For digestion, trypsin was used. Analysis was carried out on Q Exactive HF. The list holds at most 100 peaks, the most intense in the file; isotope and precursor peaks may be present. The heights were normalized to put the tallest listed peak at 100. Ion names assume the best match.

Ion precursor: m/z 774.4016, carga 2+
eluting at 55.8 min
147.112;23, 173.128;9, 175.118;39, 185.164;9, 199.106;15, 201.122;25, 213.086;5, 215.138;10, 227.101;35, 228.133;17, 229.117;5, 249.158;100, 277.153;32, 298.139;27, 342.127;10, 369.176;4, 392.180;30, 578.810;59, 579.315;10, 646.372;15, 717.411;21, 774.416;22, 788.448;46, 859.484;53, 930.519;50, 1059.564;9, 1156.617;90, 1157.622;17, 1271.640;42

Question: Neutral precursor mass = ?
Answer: The calculation (m/z − 1.00728) × 2 returns 1546.789 Da.

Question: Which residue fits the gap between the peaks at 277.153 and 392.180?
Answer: The residue mass of aspartate (D) is 115.027, which matches the gap of 115.027.

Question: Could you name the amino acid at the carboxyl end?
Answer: The residue is lysine (K).

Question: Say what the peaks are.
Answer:
147.112	y1
173.128	internal-SI-CO
199.106	internal-PE-CO
201.122	internal-SI
213.086	internal-DP
227.101	internal-PE
229.117	internal-LD
249.158	a2
277.153	b2
298.139	internal-PEA
342.127	internal-DPE
369.176	internal-PEAA
392.180	b3
578.810	y12++
579.315	y12++ M+1
646.372	y6
717.411	y7
788.448	y8
859.484	y9
930.519	y10
1059.564	y11
1156.617	y12
1157.622	y12 M+1
1271.640	y13

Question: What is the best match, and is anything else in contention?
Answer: YLDPEAAAASIEAVK (confidence 99%)

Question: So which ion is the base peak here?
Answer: You are looking at a2 at m/z 249.158, which corresponds to the first 2 residues (YL), charge 1+, minus CO.

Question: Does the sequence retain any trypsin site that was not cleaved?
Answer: None present.